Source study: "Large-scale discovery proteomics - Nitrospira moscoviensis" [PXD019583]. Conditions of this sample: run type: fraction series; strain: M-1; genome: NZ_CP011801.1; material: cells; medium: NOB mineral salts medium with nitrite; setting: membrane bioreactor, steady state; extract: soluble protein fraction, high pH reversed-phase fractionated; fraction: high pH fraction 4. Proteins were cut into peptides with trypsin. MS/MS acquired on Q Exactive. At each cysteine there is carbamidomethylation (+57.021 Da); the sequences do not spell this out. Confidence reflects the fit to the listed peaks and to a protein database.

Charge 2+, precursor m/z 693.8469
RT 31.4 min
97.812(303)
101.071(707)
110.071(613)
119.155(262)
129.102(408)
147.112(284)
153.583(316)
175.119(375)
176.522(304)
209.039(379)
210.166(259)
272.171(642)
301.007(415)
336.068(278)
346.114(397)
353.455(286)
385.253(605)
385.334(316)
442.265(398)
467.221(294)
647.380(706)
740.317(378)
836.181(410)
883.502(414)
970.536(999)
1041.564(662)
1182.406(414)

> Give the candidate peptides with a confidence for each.
GCQASHVVYLPR
Posterior probability: 99%
Runners-up: nothing close

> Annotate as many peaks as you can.
m/z 175.12: y_1
m/z 272.17: y_2
m/z 385.25: y_3
m/z 647.38: y_5
m/z 883.50: y_7
m/z 442.27: y_7^2+
m/z 970.54: y_8
m/z 1041.56: y_9
m/z 346.11: b_3
m/z 740.32: b_7
m/z 101.07: Q immonium
m/z 110.07: H immonium

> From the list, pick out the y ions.
y1, y2, y3, y5, y7, y8 and y9.

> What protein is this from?
Methyltransferase type 11 domain-containing protein (NITMOv2_3505, A0A0K2GH13), residues 270 to 281.